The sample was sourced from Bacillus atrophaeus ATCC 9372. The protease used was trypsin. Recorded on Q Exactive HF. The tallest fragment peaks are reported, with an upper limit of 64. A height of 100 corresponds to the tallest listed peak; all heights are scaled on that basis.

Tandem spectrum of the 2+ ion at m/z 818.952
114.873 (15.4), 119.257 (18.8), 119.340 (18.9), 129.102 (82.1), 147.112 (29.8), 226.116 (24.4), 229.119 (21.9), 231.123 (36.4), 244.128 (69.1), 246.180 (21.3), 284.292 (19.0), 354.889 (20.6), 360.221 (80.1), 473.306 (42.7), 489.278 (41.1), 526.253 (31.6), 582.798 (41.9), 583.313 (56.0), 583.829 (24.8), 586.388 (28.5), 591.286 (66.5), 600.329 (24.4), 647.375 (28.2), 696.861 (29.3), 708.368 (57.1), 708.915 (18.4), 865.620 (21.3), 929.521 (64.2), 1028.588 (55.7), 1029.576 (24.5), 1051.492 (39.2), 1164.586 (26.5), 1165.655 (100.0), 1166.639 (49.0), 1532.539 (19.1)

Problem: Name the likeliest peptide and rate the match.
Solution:
1) VEDKHVDVEIINVK	99%

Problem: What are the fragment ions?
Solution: {"y10": 1165.655, "y1-H2O": 129.102, "y3": 360.221, "int DK": 244.128, "b5-H2O": 591.286, "y8": 929.521, "b6": 708.368, "y9": 1028.588, "y4": 473.306, "b10++": 582.798, "b9": 1051.492, "b9++": 526.253, "y1": 147.112, "y5": 586.388, "y11++": 647.375, "b10": 1164.586, "b2": 229.119, "y2": 246.180}